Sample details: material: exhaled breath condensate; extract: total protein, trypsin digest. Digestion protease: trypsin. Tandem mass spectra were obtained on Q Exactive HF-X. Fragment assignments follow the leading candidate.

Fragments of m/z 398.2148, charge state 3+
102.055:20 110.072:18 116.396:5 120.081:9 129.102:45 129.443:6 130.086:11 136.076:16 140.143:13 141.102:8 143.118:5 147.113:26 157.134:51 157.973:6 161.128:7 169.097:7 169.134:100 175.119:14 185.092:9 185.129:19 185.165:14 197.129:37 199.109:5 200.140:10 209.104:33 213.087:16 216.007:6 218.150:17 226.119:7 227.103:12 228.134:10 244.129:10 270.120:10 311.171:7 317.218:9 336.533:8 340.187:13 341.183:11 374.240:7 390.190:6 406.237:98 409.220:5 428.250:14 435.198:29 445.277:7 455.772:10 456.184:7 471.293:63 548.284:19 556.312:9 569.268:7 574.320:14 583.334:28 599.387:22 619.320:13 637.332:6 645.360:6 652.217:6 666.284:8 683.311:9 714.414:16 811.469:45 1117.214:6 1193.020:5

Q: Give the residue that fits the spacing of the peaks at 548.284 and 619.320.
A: Gap: 71.036 | Match: alanine (A) | Residue mass: 71.037

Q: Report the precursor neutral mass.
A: It comes to 1191.623 Da, via (m/z − 1.00728) × 3.

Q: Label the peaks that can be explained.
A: y1 +K 147.113; y2 +A 218.150; y3 +V 317.218; y4 +Q 445.277; y5 +E 574.320; y6 +A 645.360; b2 +AH 209.104; b4 +PE 435.198; b5 +L 548.284; b6 +A 619.320; y1-H2O 129.102; y1-NH3 130.086; y2-H2O 200.140; y4-NH3 428.250; y5-H2O 556.312; internal PEL 340.187; imm(E) 102.055; imm(H) 110.072

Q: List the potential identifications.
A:
- AHPELAEQVAK (0.99)

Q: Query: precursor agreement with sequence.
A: The calculated m/z comes out at 398.2155, for an error of -1.9 ppm.

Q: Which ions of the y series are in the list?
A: y1, y2, y3, y4, y5 and y6.

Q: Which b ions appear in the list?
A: b2, b4, b5 and b6.